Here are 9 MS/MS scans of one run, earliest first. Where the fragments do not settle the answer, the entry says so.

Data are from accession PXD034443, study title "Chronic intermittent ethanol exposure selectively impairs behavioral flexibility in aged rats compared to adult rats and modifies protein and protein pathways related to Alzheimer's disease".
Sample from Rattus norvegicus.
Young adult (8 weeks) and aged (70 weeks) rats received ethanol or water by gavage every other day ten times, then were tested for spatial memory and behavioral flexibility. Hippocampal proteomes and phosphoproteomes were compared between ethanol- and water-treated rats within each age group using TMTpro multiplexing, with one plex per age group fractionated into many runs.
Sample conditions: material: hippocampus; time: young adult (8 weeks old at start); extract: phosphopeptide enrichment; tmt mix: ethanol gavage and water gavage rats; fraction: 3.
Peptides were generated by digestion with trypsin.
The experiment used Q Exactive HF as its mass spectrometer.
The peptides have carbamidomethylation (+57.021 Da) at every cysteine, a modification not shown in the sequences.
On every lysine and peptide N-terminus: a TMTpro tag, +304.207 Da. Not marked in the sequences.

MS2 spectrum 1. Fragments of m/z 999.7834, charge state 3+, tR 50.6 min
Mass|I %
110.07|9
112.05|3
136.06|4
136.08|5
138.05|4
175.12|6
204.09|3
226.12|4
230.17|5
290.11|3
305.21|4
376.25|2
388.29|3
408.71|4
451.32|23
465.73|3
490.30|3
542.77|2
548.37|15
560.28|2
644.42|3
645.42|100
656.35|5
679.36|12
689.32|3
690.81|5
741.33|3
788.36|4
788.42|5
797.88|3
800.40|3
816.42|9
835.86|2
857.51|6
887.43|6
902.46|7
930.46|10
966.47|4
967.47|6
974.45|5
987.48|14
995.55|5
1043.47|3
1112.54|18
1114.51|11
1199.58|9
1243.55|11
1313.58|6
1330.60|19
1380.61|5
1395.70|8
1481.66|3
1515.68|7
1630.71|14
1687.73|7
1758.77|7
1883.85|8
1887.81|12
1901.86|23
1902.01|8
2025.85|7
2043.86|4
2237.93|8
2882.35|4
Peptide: ASSEHNGPMDGQNGAESS(+79.97)PDPPK
How sure: medium, 70%
Next best: ASSEHNGPMDGQNGAES(+79.97)SPDPPK (very low, 20%)
These differ only in where the modification sits.
Ions assigned (top candidate): H immonium at 110.07; intact tag at 305.21; b1 at 376.25; b5^2 at 408.71; y1 at 451.32; b6^2 at 465.73; b8^2 at 542.77; y2 at 548.37; y3 at 645.42; b4 at 679.36; a5 at 788.42; b5 at 816.42; y5 at 857.51; a6 at 902.46; b6 at 930.46; b7 at 987.48; b10-17 at 1313.58; b10 at 1330.60; b12 at 1515.68

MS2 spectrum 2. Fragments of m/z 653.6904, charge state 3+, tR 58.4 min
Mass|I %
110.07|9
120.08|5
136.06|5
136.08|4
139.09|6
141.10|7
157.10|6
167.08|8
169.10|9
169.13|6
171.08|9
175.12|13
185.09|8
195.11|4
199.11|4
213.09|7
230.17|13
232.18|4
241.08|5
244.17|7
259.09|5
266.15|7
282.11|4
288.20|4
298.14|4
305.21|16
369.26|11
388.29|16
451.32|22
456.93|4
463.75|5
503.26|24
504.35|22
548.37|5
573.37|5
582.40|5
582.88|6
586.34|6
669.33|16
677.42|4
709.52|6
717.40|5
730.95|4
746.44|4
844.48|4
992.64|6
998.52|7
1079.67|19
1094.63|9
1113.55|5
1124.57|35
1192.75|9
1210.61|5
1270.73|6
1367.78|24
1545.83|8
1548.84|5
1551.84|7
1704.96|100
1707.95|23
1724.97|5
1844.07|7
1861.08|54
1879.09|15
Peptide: KPSASLPS(+79.97)PSGSR
How sure: high, 99%
Next best: n/a
Ions assigned: y1 at 175.12; intact tag at 305.21; b1^2 at 369.26; y5 at 503.26; y7-98 at 669.33; a1 at 709.52; b4 at 992.64; b5 at 1079.67; y12-98 at 1124.57; b6 at 1192.75

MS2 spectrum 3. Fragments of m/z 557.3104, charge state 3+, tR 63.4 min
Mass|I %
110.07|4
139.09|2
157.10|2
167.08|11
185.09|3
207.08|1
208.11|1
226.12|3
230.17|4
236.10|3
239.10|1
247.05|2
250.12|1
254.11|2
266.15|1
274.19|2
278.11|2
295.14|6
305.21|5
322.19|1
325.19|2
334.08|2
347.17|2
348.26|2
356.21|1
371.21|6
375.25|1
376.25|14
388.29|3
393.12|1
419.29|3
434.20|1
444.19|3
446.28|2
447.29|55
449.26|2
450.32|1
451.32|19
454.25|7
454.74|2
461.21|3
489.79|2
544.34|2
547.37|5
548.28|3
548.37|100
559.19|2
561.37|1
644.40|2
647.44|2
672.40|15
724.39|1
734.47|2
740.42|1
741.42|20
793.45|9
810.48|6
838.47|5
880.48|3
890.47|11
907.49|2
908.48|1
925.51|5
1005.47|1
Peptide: AAPQS(+79.97)PSVPK
How sure: high, 99%
Next best: n/a
Ions assigned: int(PS-28) at 157.10; int(PS-18) at 167.08; int(PS) at 185.09; int(PQ) at 226.12; intact tag at 305.21; a1 at 348.26; b1 at 376.25; int(PQS(+79.97)) at 393.12; a2 at 419.29; b2 at 447.29; y1 at 451.32; b3 at 544.34; y2 at 548.37; a4 at 644.40; y3 at 647.44; b4 at 672.40; y4 at 734.47; b5-98 at 741.42; b6-98 at 838.47; b7-98 at 925.51; b7-18 at 1005.47

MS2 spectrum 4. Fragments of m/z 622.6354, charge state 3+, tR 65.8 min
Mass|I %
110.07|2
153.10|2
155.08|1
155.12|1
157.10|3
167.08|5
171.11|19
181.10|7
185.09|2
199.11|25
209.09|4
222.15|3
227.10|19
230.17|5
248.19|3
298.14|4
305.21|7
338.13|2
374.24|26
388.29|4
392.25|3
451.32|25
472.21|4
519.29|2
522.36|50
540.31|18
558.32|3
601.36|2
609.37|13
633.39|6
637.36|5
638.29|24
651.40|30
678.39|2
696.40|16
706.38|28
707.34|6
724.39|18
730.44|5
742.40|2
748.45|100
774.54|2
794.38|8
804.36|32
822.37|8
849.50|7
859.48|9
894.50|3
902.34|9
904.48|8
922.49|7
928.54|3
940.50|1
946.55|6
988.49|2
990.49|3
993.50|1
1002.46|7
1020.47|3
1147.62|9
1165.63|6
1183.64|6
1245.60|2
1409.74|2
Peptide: S(+79.97)PS(+79.97)PSPTPEAK
How sure: low, 55%
Next best: S(+79.97)PSPS(+79.97)PTPEAK (low, 40%)
These differ only in where the modification sits.
Ions assigned (top candidate): int(PS-28) at 157.10; int(PS-18) at 167.08; int(PT-28) at 171.11; int(PT-18) at 181.10; int(PS) at 185.09; int(PT) at 199.11; int(PE-18) at 209.09; int(PE) at 227.10; int(PEA) at 298.14; intact tag at 305.21; y1 at 451.32; b1 at 472.21; y2 at 522.36; y3-18 at 633.39; b3-98 at 638.29; y3 at 651.40; y4-18 at 730.44; y4 at 748.45; b5-98 at 822.37; y5 at 849.50; b5-18 at 902.34; y6-18 at 928.54; y6 at 946.55; b7-98 at 1020.47

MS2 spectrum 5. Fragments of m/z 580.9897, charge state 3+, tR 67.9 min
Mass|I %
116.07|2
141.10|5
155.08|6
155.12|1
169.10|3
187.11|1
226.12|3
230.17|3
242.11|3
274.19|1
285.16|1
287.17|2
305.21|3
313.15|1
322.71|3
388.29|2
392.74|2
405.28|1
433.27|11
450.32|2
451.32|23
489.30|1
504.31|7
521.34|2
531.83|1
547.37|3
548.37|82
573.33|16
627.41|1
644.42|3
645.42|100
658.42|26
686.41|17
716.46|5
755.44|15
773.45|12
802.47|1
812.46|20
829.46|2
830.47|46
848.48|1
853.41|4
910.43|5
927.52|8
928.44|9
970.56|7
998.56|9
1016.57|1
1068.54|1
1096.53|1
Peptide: QAS(+79.97)ISGPAPPK
How sure: high, 99%
Next best: n/a
Ions assigned: int(PA-28) at 141.10; int(GP) at 155.08; int(PA) at 169.10; int(GPA) at 226.12; int(SGP) at 242.11; intact tag at 305.21; int(SGPA) at 313.15; a1 at 405.28; b1 at 433.27; y1 at 451.32; b2 at 504.31; y2 at 548.37; b3-98 at 573.33; y3-18 at 627.41; y3 at 645.42; b4-98 at 686.41; y4 at 716.46; b5-98 at 773.45; b6-98 at 830.47; b5-18 at 853.41; b6-18 at 910.43; b7-98 at 927.52; b6 at 928.44; b8-98 at 998.56; a8 at 1068.54; b8 at 1096.53

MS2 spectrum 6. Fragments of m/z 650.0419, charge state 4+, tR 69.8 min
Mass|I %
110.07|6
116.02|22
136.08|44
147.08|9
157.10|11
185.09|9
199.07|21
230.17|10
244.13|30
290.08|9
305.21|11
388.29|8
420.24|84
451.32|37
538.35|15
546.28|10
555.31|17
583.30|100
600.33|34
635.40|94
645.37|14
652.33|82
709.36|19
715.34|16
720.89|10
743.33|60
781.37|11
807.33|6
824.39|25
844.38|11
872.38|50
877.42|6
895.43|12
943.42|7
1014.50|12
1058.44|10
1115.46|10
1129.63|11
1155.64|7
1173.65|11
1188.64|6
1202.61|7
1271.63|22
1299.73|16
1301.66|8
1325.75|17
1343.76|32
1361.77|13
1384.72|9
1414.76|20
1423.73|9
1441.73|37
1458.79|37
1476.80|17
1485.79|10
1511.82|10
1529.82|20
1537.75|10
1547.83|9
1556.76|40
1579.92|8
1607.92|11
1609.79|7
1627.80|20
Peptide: DYCEADGLS(+79.97)ERTT(+79.97)PSK
How sure: low, 60%
Next best: DYCEADGLSERT(+79.97)T(+79.97)PSK (very low, 20%); DYCEADGLS(+79.97)ERT(+79.97)TPSK (very low, 15%)
These differ only in where the modification sits.
Ions assigned (top candidate): Y immonium at 136.08; int(PS-28) at 157.10; int(PS) at 185.09; int(CE) at 290.08; intact tag at 305.21; b1 at 420.24; y1 at 451.32; y2 at 538.35; a2 at 555.31; b2 at 583.30; y3 at 635.40; a3 at 715.34; b3 at 743.33; a4 at 844.38; b4 at 872.38; b5 at 943.42; b6 at 1058.44; b7 at 1115.46; y7 at 1202.61; y8-98 at 1271.63; y9-98 at 1384.72; y10-98 at 1441.73; y11-98 at 1556.76; y12-98 at 1627.80

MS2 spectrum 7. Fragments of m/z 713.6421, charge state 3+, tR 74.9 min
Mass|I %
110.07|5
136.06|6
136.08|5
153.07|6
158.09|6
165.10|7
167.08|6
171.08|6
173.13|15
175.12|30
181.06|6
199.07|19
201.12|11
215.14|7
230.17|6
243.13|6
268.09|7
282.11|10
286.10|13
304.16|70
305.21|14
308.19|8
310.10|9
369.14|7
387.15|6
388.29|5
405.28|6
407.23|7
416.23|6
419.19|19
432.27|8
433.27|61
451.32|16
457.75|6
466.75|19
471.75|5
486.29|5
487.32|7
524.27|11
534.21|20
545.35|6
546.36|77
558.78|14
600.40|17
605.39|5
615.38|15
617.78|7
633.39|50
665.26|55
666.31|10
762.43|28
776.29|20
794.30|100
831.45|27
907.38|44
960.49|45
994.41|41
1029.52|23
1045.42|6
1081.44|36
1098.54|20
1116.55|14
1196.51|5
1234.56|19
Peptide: QLSES(+79.97)ESSLEMDDER
How sure: high, 98%
Next best: n/a
Ions assigned: y1-17 at 158.09; int(LS-28) at 173.13; y1 at 175.12; int(LS) at 201.12; int(LE-28) at 215.14; int(LE) at 243.13; y2 at 304.16; intact tag at 305.21; a1 at 405.28; y3 at 419.19; b1 at 433.27; y4 at 534.21; b2 at 546.36; a3 at 605.39; b3-18 at 615.38; b3 at 633.39; y5 at 665.26; b4 at 762.43; y6-18 at 776.29; y6 at 794.30; b5-98 at 831.45; y7 at 907.38; b6-98 at 960.49; y8 at 994.41; y9 at 1081.44

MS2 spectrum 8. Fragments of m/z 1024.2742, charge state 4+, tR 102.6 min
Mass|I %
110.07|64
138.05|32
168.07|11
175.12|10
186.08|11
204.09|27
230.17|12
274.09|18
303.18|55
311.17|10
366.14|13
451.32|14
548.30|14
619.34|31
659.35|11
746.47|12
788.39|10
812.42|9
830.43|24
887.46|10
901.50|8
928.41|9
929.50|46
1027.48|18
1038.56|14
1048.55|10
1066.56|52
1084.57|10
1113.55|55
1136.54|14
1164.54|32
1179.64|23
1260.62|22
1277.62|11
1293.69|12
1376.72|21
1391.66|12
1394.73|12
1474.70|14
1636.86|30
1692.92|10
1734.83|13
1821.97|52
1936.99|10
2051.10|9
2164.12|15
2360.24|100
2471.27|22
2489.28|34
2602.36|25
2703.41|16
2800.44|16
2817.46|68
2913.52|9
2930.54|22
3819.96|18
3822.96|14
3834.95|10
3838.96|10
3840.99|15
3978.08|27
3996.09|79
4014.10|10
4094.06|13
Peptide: S(+79.97)SSAPNVHINTIEPVNIDEKFPEVELQDQR
How sure: medium, 75%
Next best: SSS(+79.97)APNVHINTIEPVNIDEKFPEVELQDQR (very low, 15%); SS(+79.97)SAPNVHINTIEPVNIDEKFPEVELQDQR (very low, 10%)
These differ only in where the modification sits.
Ions assigned (top candidate): H immonium at 110.07; y1 at 175.12; y2 at 303.18; int(PNV) at 311.17; b3-98 at 548.30; b4-98 at 619.34; y5 at 659.35; y6 at 788.39; y18^3 at 830.43; y7 at 887.46; b6 at 928.41; b7-98 at 929.50; b7 at 1027.48; b8-98 at 1066.56; y9 at 1113.55; a8 at 1136.54; b8 at 1164.54; b9-98 at 1179.64; y10 at 1260.62; b9 at 1277.62; b10-98 at 1293.69; b10 at 1391.66; b11-98 at 1394.73; b11-18 at 1474.70; b13-98 at 1636.86; y11 at 1692.92; b13 at 1734.83; y12 at 1821.97; y13 at 1936.99; y15 at 2164.12; y17 at 2360.24; y18-18 at 2471.27; y18 at 2489.28; y19 at 2602.36; y20 at 2703.41; y21-17 at 2800.44; y21 at 2817.46; y22-17 at 2913.52; y22 at 2930.54; p at 4094.06

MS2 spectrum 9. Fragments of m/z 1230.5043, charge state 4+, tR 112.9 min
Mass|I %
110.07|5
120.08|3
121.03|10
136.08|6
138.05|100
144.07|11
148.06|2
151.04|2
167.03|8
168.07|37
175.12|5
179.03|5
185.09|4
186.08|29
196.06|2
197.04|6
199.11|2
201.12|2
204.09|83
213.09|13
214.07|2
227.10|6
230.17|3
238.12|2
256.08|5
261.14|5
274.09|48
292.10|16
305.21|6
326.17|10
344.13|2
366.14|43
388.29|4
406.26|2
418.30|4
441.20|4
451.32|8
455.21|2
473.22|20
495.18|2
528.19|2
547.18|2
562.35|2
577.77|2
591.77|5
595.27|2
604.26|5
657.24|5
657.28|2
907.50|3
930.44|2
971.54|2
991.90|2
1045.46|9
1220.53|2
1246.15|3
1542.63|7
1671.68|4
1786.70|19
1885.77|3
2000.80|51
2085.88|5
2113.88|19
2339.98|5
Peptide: FSEMMDHMGGDEDVDLPEVDGADDDSQDS(+79.97)DDEKMPDLE
How sure: low, 50%
Next best: FSEMMDHMGGDEDVDLPEVDGADDDS(+79.97)QDSDDEKMPDLE (low, 40%)
These differ only in where the modification sits.
Ions assigned (top candidate): H immonium at 110.07; F immonium at 120.08; y1 at 148.06; y2 at 261.14; intact tag at 305.21; int(DLP) at 326.17; int(MPD) at 344.13; int(PEVD) at 441.20; y4-18 at 455.21; y4 at 473.22; b7^2 at 591.77; y5 at 604.26; b8^2 at 657.28; b5 at 930.44; b15-18^2 at 991.90; b6 at 1045.46; b11 at 1542.63; b12 at 1671.68; b13 at 1786.70; b14 at 1885.77; b15 at 2000.80; a16 at 2085.88; b16 at 2113.88; b18 at 2339.98